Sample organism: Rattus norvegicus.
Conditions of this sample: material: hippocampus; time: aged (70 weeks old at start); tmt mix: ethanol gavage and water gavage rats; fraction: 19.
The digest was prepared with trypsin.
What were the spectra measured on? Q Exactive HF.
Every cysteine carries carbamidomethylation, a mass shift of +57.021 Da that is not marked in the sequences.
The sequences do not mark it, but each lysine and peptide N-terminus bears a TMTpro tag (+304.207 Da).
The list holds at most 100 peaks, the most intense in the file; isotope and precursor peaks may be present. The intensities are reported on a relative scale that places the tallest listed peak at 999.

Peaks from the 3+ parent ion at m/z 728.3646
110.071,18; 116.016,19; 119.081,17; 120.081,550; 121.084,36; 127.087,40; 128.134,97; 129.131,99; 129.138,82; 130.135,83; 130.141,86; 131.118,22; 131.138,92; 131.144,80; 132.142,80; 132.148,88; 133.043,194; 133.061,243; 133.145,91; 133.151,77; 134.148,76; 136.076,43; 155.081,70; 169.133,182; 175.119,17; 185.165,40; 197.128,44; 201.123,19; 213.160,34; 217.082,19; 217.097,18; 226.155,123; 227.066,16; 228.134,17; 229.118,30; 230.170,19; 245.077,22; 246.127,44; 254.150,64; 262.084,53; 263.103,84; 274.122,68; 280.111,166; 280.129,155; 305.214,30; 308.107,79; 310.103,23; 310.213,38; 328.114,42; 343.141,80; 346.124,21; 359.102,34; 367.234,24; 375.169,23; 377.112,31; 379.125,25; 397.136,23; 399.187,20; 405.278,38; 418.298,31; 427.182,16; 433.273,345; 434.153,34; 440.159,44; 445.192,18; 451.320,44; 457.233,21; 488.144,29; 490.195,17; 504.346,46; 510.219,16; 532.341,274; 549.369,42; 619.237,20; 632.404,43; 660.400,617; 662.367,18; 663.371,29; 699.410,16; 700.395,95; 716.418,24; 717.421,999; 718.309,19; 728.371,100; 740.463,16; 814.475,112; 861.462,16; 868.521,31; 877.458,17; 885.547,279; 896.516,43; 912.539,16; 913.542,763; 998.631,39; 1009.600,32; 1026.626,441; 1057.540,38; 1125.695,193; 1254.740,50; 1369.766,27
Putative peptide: QVQGPVLVEDTCLCFN
Match confidence: high, 99%
Alternatives: none close
Mods: only the fixed ones | Chemical formula: C88[13C]7H152N22[15N]2O30S2 | Monoisotopic mass: 2182.0723 Da | Intensity explained: 86% | Taxon: Rattus norvegicus | Measured neutral mass: 2182.072 Da
Fragment annotation: 120.08 is imm(F); 121.08 is imm(F)+i; 127.09 is internal-GP-CO; 128.13 is reporter; 129.13 is reporter; 129.14 is reporter; 130.14 is reporter; 130.14 is reporter; 131.14 is reporter; 131.14 is reporter; 132.14 is reporter; 132.15 is reporter; 133.04 is imm(C(cam)); 133.15 is reporter; 133.15 is reporter; 134.15 is reporter; 155.08 is internal-GP; 169.13 is internal-PV-CO; 185.17 is internal-VL-CO; 197.13 is internal-PV; 201.12 is internal-VE-CO; 213.16 is internal-VL; 217.08 is internal-DT; 227.07 is internal-ED-H2O; 228.13 is internal-VQ; 229.12 is internal-VE; 245.08 is internal-ED; 246.13 is internal-CL-CO; 254.15 is internal-GPV; 262.08 is internal-TC; 263.10 is y2-NH3; 274.12 is internal-CL; 280.11 is internal-CF-CO; 280.13 is y2; 305.21 is intact tag; 308.11 is internal-CF; 310.21 is internal-PVL; 328.11 is internal-EDT-H2O; 346.12 is internal-EDT; 359.10 is internal-DTC-H2O; 367.23 is internal-GPVL; 375.17 is internal-TCL; 377.11 is internal-DTC; 405.28 is a1; 433.27 is b1; 434.15 is internal-CLC; 440.16 is y3; 445.19 is internal-VEDT; 457.23 is internal-LVED; 490.20 is internal-DTCL; 504.35 is a2; 532.34 is b2; 632.40 is a3; 660.40 is b3; 699.41 is b4-H2O; 700.40 is b4-NH3; 717.42 is b4; 814.48 is b5; 885.55 is a6; 896.52 is b6-NH3; 913.54 is b6; 998.63 is a7; 1009.60 is b7-NH3; 1026.63 is b7; 1125.70 is b8; 1254.74 is b9; 1369.77 is b10